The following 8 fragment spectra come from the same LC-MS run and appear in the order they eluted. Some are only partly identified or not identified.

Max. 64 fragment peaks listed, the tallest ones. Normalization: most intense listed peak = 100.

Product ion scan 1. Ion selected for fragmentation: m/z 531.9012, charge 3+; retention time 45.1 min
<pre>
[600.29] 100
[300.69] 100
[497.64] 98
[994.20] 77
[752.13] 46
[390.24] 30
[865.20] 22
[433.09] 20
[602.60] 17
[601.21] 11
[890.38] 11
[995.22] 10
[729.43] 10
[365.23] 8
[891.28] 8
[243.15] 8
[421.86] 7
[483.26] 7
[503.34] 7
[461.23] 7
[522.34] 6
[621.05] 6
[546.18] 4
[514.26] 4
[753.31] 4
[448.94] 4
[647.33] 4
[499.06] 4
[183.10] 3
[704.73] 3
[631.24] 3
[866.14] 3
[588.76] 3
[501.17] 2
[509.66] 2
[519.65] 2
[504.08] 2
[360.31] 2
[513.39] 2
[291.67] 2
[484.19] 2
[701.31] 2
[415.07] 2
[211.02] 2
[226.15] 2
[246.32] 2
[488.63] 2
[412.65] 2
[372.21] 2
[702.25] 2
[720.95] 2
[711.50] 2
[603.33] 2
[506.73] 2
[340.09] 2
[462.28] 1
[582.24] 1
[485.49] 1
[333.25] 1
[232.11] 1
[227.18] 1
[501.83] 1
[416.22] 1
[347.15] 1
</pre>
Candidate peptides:
1. S(+79.97)PTGSLEQNPEQAR: possible, 60%
2. SPTGS(+79.97)LEQNPEQAR: unlikely, 20%
3. SPT(+79.97)GSLEQNPEQAR: unlikely, 5%
The site of the modification is ambiguous.
Identified fragments (top candidate):
300.69 y5 2+
421.86 y7 2+
448.94 b9-H3PO4 2+
497.64 b9 2+
503.34 y4
546.18 b10 2+
600.29 y5
601.21 y5 isotope
752.13 b7
753.31 b7 isotope
994.20 b9
995.22 b9 isotope

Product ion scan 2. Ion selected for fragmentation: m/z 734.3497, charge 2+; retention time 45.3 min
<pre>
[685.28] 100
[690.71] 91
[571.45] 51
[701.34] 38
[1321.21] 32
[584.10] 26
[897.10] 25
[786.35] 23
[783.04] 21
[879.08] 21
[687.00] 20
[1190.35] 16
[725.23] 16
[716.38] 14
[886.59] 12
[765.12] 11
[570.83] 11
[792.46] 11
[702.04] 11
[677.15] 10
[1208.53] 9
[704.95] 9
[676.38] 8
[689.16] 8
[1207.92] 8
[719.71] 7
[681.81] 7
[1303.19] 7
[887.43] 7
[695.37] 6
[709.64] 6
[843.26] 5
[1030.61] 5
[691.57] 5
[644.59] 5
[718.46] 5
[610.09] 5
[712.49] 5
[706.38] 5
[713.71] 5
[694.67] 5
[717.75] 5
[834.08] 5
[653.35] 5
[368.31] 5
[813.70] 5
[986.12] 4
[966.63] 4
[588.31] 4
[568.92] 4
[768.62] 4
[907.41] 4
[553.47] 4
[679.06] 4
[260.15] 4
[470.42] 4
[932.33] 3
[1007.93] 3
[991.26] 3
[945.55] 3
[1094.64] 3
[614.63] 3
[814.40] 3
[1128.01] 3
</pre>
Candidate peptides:
1. (-17.03)-QQQS(+79.97)FTNPTLIK: confident, 99%
Identified fragments:
260.15 y2
571.45 y5
584.10 b5-H3PO4
614.63 y10 2+
725.23 precursor-H2O 2+
765.12 b6-H2O
783.04 b6
786.35 y7
879.08 b7-H2O
897.10 b7
1190.35 b10-H2O
1208.53 b10
1321.21 b11

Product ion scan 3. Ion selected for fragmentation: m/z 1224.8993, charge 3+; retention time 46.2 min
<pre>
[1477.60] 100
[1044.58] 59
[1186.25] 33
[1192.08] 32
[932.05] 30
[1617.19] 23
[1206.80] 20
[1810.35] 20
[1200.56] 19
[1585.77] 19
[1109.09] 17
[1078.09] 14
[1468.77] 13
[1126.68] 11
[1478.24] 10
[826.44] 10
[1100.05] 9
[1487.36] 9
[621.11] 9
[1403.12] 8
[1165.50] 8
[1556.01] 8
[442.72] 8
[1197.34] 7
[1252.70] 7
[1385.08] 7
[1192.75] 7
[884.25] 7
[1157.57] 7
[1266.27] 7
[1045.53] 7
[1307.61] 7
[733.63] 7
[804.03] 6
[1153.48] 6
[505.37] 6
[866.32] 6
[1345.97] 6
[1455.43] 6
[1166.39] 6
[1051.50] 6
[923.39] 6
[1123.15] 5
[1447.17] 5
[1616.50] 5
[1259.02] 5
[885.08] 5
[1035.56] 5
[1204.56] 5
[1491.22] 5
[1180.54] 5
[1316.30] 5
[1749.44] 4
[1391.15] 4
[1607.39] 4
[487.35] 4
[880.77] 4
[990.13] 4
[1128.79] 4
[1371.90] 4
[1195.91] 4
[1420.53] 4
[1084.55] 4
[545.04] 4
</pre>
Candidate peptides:
1. TAST(+79.97)PT(+79.97)PPQTGGSLEPQPNGESPQVAVIIRPDDR: unlikely, 25%
2. TAS(+79.97)T(+79.97)PTPPQTGGSLEPQPNGESPQVAVIIRPDDR: unlikely, 15%
3. TAS(+79.97)TPT(+79.97)PPQTGGSLEPQPNGESPQVAVIIRPDDR: unlikely, 15%
4. T(+79.97)AST(+79.97)PTPPQTGGSLEPQPNGESPQVAVIIRPDDR: unlikely, 5%
5. something unlisted: possible, 40%
The site of the modification is ambiguous.
Identified fragments (top candidate):
442.72 y7 2+
621.11 b6-H3PO4
826.44 y15 2+
932.05 y17 2+
1035.56 y19-H2O 2+
1044.58 y19 2+
1100.05 y20-H2O 2+
1109.09 y20 2+
1153.48 y10
1192.08 precursor-H3PO4 3+
1200.56 y22-H2O 2+ or y22-NH3 2+
1266.27 y24 2+
1403.12 b28-H3PO4 2+
1468.77 y28-H2O 2+
1477.60 y28 2+
1585.77 b31-H3PO4 2+ or b15
1617.19 y30 2+

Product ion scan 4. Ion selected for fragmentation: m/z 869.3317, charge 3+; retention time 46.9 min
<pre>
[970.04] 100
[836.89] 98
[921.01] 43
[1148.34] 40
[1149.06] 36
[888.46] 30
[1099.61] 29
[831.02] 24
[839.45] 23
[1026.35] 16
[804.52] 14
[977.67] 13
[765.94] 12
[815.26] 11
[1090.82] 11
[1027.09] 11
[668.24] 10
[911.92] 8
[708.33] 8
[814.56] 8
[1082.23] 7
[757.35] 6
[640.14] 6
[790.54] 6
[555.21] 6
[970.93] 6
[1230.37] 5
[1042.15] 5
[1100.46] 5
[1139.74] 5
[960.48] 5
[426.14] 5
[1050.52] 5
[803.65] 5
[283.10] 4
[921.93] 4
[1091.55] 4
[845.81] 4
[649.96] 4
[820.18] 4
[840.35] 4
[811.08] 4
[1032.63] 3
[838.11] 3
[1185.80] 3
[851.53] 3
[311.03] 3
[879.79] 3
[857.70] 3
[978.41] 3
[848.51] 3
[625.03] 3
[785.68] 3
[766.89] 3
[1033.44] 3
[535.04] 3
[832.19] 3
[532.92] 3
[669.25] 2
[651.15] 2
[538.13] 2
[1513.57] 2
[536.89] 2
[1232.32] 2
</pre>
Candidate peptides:
1. FYDEIYFDS(+79.97)DS(+79.97)EDEDKTVTK: possible, 55%
2. FYDEIYFDS(+79.97)DSEDEDKTVT(+79.97)K: unlikely, 20%
3. FYDEIYFDS(+79.97)DSEDEDKT(+79.97)VTK: unlikely, 10%
The site of the modification is ambiguous.
Identified fragments (top candidate):
283.10 a2
311.03 b2
426.14 b3
532.92 y9 2+
555.21 b4
625.03 y11-H3PO4 2+
668.24 b5
669.25 b5 isotope
708.33 y12-H3PO4 2+
757.35 y12 2+
765.94 y13-H3PO4 2+ or y18 3+
815.26 y13 2+
831.02 b6
832.19 b6 isotope
836.89 precursor-H3PO4 3+
839.45 y14-H3PO4 2+
888.46 y14 2+
921.01 y15-H3PO4 2+
970.04 y15 2+
977.67 y16-H3PO4 2+
978.41 b7
1026.35 y16 2+
1042.15 y17-H3PO4 2+
1090.82 y17 2+
1099.61 y18-H3PO4 2+
1148.34 y18 2+
1513.57 y12

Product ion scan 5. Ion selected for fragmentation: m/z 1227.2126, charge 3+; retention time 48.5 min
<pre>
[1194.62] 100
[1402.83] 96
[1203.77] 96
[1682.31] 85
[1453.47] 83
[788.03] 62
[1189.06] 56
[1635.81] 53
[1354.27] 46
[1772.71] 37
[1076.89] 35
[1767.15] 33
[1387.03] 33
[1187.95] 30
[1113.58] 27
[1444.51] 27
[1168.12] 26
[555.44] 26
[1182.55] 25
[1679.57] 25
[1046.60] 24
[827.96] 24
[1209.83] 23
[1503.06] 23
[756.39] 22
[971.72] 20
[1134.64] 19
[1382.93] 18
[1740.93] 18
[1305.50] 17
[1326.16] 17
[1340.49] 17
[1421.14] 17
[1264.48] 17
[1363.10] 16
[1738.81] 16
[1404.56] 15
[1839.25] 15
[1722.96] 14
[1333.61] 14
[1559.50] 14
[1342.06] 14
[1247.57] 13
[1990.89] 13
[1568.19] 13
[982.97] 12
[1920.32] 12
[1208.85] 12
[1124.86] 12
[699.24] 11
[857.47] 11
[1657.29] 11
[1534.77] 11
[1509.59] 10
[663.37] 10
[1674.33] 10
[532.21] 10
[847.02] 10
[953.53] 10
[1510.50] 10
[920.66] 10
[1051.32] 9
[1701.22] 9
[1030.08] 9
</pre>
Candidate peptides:
1. VAEFNNVTPLS(+79.97)EEEVTSVKDMS(+79.97)PSAETEAPLAK: possible, 50%
2. VAEFNNVT(+79.97)PLSEEEVTSVKDMS(+79.97)PSAETEAPLAK: unlikely, 15%
3. VAEFNNVTPLSEEEVT(+79.97)SVKDMS(+79.97)PSAETEAPLAK: unlikely, 5%
4. something unlisted: unlikely, 30%
The site of the modification is ambiguous.
Identified fragments (top candidate):
756.39 b7-H2O
827.96 y15 2+
857.47 b8-H2O
920.66 b16 2+
971.72 y18 2+
1113.58 y11
1182.55 y12-H3PO4
1194.62 precursor-H3PO4 3+
1305.50 y24-H3PO4 2+
1354.27 y25-H3PO4 2+ or y24 2+
1363.10 b25-H3PO4 2+
1402.83 b25-H2O 2+ or y25 2+
1404.56 y26-H3PO4 2+
1453.47 y26 2+
1503.06 y27 2+
1509.59 y14-NH3
1568.19 y29-H3PO4 2+
1722.96 b31-H2O 2+
1738.81 b15
1767.15 b32 2+

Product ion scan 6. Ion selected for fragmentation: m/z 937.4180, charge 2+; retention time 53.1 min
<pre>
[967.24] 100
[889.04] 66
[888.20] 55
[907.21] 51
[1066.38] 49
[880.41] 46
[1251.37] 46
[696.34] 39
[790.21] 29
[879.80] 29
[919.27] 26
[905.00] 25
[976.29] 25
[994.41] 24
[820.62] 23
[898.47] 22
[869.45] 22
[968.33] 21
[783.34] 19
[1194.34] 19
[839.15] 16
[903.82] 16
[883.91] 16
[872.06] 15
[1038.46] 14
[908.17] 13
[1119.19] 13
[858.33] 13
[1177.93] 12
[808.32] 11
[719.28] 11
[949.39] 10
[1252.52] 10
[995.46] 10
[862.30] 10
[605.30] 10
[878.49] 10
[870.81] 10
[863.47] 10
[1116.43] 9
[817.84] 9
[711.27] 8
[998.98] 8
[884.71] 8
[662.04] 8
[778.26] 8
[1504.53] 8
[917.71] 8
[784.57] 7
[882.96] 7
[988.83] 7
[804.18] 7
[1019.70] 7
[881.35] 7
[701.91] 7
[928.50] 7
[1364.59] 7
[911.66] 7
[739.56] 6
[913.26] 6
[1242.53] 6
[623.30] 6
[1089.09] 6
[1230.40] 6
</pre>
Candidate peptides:
1. ASFFGIGGAVSPSPC(+57.02)S(+79.97)PR: probable, 85%
2. ASFFGIGGAVSPS(+79.97)PC(+57.02)SPR: unlikely, 15%
The site of the modification is ambiguous.
Identified fragments (top candidate):
605.30 b6-H2O
623.30 b6
696.34 y5
711.27 y14 2+
719.28 b8-H2O
783.34 y6
790.21 b9-H2O
808.32 b9
858.33 y16 2+
862.30 y7-H2O
869.45 y8-H3PO4
880.41 y7
881.35 y7 isotope
888.20 precursor-H3PO4 2+
907.21 b10
908.17 b10 isotope
928.50 precursor-H2O 2+
967.24 y8
976.29 b11-H2O
994.41 b11
995.46 b11 isotope
1066.38 y9
1194.34 y11
1251.37 y12
1252.52 y12 isotope
1364.59 y13
1504.53 b16-H3PO4

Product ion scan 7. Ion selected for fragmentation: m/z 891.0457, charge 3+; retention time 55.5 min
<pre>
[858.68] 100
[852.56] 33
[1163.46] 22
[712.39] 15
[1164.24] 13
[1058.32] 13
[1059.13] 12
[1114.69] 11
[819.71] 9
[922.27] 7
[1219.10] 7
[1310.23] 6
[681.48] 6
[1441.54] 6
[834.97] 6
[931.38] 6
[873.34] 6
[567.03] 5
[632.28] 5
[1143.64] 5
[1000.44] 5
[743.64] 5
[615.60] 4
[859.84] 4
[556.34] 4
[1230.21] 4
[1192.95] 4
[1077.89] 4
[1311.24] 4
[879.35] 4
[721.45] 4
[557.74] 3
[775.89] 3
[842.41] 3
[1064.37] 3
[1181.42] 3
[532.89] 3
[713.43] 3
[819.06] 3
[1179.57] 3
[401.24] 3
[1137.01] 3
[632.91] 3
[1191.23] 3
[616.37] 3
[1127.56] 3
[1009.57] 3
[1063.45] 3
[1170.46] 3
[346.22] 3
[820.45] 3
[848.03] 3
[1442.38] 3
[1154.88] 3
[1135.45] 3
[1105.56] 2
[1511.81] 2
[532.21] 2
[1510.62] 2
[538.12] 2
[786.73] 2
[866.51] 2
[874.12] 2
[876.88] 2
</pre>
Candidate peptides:
1. SEEPLPEHDFEMS(+79.97)PSS(+79.97)PTLLLR: probable, 85%
2. SEEPLPEHDFEMS(+79.97)PS(+79.97)SPTLLLR: unlikely, 5%
The site of the modification is ambiguous.
Identified fragments (top candidate):
346.22 b3
401.24 y3
538.12 b5-H2O
556.34 b5
632.28 y11-H3PO4 2+
681.48 y11 2+
712.39 y6
713.43 y6 isotope
721.45 b12 2+
819.71 y13 2+
848.03 b15-H3PO4 2+
858.68 precursor-H3PO4 3+
876.88 y14 2+
879.35 y7
931.38 b16-H3PO4 2+
1009.57 y17-H3PO4 2+
1058.32 y17 2+
1063.45 y9
1114.69 y19-H3PO4 2+ or y18 2+
1143.64 b20-H3PO4 2+
1163.46 y19 2+ or b10-H2O
1181.42 b10
1441.54 b12
1442.38 b12 isotope
1510.62 b13-H3PO4
1511.81 b13-H3PO4 isotope

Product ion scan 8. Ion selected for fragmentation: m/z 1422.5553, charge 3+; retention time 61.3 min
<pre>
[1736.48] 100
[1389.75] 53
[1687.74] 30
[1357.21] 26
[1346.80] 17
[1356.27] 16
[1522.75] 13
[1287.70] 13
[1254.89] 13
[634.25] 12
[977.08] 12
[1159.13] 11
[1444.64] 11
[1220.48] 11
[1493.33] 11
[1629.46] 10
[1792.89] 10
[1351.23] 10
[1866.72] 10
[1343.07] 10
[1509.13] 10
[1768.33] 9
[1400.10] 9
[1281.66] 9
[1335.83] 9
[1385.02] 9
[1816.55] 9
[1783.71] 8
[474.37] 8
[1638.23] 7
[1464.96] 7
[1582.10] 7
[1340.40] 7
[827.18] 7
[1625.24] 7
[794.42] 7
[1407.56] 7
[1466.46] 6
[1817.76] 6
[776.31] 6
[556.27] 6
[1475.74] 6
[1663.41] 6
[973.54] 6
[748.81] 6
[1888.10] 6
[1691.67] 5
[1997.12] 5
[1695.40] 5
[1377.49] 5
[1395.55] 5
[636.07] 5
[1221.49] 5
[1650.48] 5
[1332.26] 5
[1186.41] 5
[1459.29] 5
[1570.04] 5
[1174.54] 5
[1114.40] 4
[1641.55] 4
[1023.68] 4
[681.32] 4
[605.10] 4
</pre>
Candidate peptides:
1. LYEGAFLPNFQWPQPEPDHEES(+79.97)S(+79.97)GEEDVEDC(+57.02)PSDR: probable, 90%
Identified fragments:
474.37 y4
634.25 y5
681.32 b6
776.31 b7-H2O
794.42 b7
1254.89 b21-NH3 2+ or y32-H3PO4 3+
1281.66 y32-H2O 3+
1287.70 y32 3+ or y21 2+
1343.07 y22-H2O 2+
1346.80 b22 2+
1385.02 y34 3+
1389.75 precursor-H3PO4 3+
1407.56 y12
1444.64 y24-H3PO4 2+
1493.33 y24 2+
1582.10 y26-H3PO4 2+
1687.74 y28-H3PO4 2+ or y27 2+
1691.67 b14
1736.48 y28 2+
1792.89 y29 2+
1816.55 b30 2+
1866.72 y30 2+

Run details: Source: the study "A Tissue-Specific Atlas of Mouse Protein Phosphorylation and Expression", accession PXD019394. Species sampled: Mus musculus. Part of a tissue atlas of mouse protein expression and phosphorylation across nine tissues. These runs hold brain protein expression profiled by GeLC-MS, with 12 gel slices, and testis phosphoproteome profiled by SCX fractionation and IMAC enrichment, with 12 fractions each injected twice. Recorded for this sample: run type: fraction series; material: testis; extract: phosphopeptides, SCX-IMAC enrichment; fraction: 4. Digested with trypsin. Acquired on LTQ Orbitrap with CID. The fragment scans are low resolution (about ±0.5 m/z).